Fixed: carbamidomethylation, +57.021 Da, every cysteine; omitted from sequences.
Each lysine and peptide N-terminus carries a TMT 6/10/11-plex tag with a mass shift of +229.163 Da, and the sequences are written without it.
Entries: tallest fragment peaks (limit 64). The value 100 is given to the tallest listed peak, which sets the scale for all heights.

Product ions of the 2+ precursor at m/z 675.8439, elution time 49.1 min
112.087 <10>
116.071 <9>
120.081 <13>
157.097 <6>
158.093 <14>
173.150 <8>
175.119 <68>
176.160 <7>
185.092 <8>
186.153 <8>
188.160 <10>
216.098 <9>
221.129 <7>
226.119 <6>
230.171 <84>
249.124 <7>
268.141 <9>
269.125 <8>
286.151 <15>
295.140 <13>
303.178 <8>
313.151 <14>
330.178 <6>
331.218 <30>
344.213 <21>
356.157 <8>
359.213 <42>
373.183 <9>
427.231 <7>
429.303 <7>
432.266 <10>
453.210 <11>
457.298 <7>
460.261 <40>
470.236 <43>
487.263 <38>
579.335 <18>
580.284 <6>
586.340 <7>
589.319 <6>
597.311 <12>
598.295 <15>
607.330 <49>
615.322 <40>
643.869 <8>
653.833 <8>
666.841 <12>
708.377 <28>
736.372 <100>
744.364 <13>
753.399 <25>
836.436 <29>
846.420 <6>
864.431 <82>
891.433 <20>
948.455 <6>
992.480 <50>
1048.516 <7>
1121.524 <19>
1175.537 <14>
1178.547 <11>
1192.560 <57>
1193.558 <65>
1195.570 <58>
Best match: ETFEQPSQR, confident, 99%
PTMs: only the fixed ones
Formula: C55[13C]4H92N15[15N]O20
Mass error: -3.4 ppm
Explained intensity: 71%
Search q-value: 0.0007
Neutral mass: 1349.673 Da
Peaks accounted for: immonium R-NH3 (112.087) | immonium F (120.081) | int(PS-CO) (157.097) | y1-NH3 (158.093) | y1 (175.119) | int(PS) (185.092) | int(SQ) (216.098) | int(TF-CO) (221.129) | int(QP) (226.119) | intact tag (230.171) | int(TF) (249.124) | y2-NH3 (286.151) | int(QPS-H2O) (295.140) | y2 (303.178) | int(QPS) (313.151) | a1 (331.218) | b1 (359.213) | y3-NH3 (373.183) | a2 (432.266) | b2 (460.261) | y4-NH3 (470.236) | y4 (487.263) | a3 (579.335) | b3-H2O (589.319) | y5-H2O (597.311) | y5-NH3 (598.295) | b3 (607.330) | y5 (615.322) | p-H2O²⁺ (666.841) | a4 (708.377) | b4 (736.372) | y6 (744.364) | a5 (836.436) | b5-H2O (846.420) | b5 (864.431) | y7 (891.433) | y8 (992.480) | b7 (1048.516)

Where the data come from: The origin of the sample is Saccharomyces cerevisiae. Recorded for this sample: strain: BY4743 (diploid); material: isolated nuclei. The digestion used trypsin. MS used: Q Exactive.